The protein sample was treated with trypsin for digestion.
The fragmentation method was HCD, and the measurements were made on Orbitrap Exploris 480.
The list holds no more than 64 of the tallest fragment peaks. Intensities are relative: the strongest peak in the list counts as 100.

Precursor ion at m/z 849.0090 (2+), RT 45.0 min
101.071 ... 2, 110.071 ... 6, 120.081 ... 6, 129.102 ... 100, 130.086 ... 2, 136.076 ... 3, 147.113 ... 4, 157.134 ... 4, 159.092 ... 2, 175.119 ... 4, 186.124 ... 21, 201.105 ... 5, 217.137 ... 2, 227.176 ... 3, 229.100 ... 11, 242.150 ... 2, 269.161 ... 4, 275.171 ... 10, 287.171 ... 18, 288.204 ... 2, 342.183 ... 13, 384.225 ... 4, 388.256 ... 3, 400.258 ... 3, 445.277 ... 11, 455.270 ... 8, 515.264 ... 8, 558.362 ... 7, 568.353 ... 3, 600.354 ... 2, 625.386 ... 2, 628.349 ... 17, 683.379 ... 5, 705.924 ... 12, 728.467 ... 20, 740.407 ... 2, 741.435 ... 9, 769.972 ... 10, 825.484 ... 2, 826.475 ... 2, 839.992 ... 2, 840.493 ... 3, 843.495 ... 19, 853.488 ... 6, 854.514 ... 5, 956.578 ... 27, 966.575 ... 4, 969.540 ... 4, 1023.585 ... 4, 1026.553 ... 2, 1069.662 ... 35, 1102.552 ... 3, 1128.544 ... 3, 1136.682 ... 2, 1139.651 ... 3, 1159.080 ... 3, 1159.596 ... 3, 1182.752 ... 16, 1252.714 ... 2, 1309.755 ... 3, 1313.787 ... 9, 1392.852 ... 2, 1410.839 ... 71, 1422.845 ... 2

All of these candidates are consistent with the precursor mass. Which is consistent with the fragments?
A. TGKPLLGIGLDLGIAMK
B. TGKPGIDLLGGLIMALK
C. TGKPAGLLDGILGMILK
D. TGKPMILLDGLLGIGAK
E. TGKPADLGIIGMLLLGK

Answer: D

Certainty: 99%
Peaks accounted for: y1-H2O 129.102, y14 1410.839, y11 1069.662, y10 956.578, int. GK 186.124, y8 728.467, y9 843.495, b3 287.171, b6 628.349, y12 1182.752, int. PMI 342.183, y14++ 705.924, y5 445.277, int. PM 229.100, y15++ 769.972, y3 275.171, b7 741.435, y13 1313.787, int. PMIL 455.270, b5 515.264, y6 558.362, int. PM-CO 201.105, b8 854.514, int. PMILLD 683.379, b9 969.540, y1 147.113, b4 384.225, b3-H2O 269.161, int. PMILL 568.353, parent-NH3++ 840.493, b13 1309.755, b11 1139.651, y4 388.256, int. IL 227.176, parent-H2O++ 839.992, y1-NH3 130.086, a6 600.354, int. IGA 242.150, y9-H2O 825.484, b14 1422.845, y9-NH3 826.475